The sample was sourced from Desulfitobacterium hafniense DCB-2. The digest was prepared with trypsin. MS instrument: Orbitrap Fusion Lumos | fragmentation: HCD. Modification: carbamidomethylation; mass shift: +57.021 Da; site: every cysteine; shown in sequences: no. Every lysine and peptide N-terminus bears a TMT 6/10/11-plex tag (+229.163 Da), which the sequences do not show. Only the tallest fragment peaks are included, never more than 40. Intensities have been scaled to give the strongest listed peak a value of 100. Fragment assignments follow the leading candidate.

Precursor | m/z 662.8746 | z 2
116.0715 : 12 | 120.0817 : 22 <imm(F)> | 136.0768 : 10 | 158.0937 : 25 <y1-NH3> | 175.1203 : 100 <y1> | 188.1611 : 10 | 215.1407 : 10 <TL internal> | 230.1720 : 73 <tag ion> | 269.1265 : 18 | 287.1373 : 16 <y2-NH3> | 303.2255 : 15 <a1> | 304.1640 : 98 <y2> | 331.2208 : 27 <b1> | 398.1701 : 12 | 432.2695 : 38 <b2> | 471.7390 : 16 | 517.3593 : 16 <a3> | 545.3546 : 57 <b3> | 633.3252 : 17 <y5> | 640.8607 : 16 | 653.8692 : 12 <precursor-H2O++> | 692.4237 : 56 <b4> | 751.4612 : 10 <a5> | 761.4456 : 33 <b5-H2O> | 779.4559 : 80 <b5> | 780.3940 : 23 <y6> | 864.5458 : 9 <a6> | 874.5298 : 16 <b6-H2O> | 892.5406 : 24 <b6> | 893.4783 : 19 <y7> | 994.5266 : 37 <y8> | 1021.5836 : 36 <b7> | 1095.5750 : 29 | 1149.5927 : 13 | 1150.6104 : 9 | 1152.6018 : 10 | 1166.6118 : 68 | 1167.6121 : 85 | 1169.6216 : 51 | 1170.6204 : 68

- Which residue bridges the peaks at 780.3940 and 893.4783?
  For a gap of 113.0843, the match is leucine or isoleucine (L/I), with residue mass 113.0841.

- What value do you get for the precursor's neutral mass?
  Taking the proton mass 1.00728 off the m/z and then multiplying by 2 gives 1323.735 Da.

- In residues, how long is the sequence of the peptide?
  Residue count: 9.

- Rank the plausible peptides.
  TTLFSLEER
Posterior probability: 99%

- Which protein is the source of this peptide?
  Phosphopantetheine adenylyltransferase (coaD, B8FTK5), residues 42 to 50.

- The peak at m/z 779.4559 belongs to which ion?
  At m/z 779.4559 the ion is b5, which denotes the first 5 residues (TTLFS), charge 1+.

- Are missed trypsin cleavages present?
  It has none.

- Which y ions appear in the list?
  y1, y2, y5, y6, y7 and y8.